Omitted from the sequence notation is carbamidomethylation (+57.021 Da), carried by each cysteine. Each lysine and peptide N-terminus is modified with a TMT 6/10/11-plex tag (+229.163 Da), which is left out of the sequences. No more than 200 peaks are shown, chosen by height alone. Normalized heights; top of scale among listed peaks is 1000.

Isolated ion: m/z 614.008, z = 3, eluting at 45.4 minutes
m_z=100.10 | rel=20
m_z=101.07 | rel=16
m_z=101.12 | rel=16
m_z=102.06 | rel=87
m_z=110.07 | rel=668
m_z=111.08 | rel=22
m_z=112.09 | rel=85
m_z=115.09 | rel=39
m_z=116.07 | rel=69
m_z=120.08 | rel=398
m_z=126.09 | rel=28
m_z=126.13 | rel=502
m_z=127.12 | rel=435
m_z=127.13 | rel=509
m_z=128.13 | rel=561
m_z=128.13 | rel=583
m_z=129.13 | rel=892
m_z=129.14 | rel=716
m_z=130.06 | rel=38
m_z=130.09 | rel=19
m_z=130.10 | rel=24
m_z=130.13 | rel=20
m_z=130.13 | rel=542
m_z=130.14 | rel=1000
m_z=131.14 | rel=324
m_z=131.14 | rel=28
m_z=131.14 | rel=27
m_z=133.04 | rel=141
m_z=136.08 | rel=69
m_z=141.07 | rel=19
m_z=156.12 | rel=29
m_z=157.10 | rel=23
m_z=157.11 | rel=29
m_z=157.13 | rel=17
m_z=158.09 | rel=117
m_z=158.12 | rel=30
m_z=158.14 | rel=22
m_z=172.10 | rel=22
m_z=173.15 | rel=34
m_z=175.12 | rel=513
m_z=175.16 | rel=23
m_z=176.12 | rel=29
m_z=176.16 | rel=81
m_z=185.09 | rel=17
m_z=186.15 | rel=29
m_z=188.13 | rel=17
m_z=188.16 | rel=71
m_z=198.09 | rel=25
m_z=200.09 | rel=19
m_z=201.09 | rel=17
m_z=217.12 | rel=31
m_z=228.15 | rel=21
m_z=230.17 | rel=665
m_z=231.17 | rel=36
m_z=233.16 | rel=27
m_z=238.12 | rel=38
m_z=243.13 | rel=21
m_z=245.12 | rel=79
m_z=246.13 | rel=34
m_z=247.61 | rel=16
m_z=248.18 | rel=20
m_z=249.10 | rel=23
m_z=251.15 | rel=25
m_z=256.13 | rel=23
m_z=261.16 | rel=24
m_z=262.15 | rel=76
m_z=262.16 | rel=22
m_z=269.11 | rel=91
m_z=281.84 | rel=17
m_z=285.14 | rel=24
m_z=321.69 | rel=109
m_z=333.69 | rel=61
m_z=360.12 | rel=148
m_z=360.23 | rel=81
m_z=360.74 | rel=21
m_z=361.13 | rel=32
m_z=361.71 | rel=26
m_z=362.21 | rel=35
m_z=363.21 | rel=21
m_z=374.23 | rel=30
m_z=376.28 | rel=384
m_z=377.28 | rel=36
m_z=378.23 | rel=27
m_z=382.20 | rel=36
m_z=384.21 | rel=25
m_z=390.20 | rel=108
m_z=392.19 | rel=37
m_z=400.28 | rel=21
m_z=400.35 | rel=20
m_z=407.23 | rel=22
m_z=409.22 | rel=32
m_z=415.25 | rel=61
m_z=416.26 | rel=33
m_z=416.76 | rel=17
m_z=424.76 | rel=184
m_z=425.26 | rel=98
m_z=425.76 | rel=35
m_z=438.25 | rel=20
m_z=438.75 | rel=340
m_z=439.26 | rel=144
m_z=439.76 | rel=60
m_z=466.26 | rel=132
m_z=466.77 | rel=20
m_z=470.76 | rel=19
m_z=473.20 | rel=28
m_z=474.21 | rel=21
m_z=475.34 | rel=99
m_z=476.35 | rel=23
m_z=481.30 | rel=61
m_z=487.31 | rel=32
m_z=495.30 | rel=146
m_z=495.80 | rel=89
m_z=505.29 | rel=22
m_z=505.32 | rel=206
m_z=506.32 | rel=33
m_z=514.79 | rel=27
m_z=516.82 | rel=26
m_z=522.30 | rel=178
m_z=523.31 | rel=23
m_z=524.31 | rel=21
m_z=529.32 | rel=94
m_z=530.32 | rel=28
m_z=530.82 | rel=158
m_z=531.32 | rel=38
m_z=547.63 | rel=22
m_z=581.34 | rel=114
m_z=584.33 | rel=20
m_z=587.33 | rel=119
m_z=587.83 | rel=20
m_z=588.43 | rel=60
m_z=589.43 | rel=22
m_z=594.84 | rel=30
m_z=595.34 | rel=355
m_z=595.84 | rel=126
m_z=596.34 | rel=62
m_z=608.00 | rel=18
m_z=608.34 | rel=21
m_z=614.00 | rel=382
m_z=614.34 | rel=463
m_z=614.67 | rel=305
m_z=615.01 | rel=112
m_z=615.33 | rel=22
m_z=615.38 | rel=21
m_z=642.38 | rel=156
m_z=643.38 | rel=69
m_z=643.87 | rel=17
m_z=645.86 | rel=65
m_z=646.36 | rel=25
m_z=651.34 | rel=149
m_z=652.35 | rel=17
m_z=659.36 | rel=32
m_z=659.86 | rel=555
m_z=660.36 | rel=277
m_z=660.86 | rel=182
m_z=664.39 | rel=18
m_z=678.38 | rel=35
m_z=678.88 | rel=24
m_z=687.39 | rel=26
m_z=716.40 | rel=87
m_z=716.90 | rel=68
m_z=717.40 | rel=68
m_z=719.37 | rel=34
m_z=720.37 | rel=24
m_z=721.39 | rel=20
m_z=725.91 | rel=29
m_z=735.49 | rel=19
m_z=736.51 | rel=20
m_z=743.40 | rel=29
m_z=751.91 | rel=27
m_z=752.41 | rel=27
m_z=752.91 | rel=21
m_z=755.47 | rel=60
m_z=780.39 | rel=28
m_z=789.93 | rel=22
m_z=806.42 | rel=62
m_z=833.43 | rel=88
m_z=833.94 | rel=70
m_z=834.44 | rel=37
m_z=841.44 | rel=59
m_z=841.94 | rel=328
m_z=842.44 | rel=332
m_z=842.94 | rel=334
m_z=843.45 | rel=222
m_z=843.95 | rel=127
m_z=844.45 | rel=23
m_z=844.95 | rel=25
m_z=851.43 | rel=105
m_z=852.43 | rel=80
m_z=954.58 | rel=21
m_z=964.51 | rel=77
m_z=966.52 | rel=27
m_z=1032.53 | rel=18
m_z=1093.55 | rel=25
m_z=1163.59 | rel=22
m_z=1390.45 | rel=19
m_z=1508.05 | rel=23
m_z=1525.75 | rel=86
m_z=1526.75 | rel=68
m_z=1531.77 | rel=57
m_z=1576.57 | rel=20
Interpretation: CKEIAEELFSR - 99%
Elemental formula: C75[13C]8H136N18[15N]2O24S; Backbone bonds with an ion: 10 of 10; Measured neutral mass: 1839.002 Da; Order not fixed by the main ion series: none
Annotated peaks: y1 175.12; y2 262.15; y3 409.22; y4 522.30; y5 651.34; y6 780.39; y7 851.43; y8 964.51; y9 1093.55; y10++ 725.91; b1 390.20; b2++ 374.23; b3++ 438.75; b4++ 495.30; b5++ 530.82; b6++ 595.34; b7++ 659.86; b8++ 716.40; b9++ 789.93; y1-H2O 157.11; y1-NH3 158.09; y2-NH3 245.12; y3-NH3 392.19; a1 362.21; parent-H2O+++ 608.00; parent+++ 614.00; immonium E 102.06; immonium R-NH3 112.09; immonium F 120.08; immonium C(cam) 133.04; whole tag 230.17; reporter ion 126.13; reporter ion 127.12; reporter ion 127.13; reporter ion 128.13; reporter ion 128.13; reporter ion 129.13; reporter ion 129.14; reporter ion 130.13; reporter ion 130.13; reporter ion 130.14; reporter ion 131.14; reporter ion 131.14; reporter ion 131.14; y1 iso1 176.12; whole tag iso1 231.17; b3++ iso1 439.26; b3++ iso2 439.76; b4++ iso1 495.80; y4 iso1 523.31; b5++ iso1 531.32; b6++ iso1 595.84; b6++ iso2 596.34; parent-H2O+++ iso1 608.34; parent+++ iso1 614.34; parent+++ iso2 614.67; parent+++ iso3 615.01; y5 iso1 652.35; b7++ iso1 660.36; b7++ iso2 660.86; b8++ iso1 716.90; y7 iso1 852.43

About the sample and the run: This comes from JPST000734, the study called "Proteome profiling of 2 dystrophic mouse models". In terms of species, the sample is from Mus musculus. Sample details: strain: C57BL/6 background; material: tibialis anterior muscle; health: mixed: healthy and Duchenne muscular dystrophy models; multiplexed genotypes: wild type, mdx, mdx52 (3 mice each); fraction: IEF fraction 71. The protease used was trypsin. How were the spectra acquired? On Q Exactive, using HCD.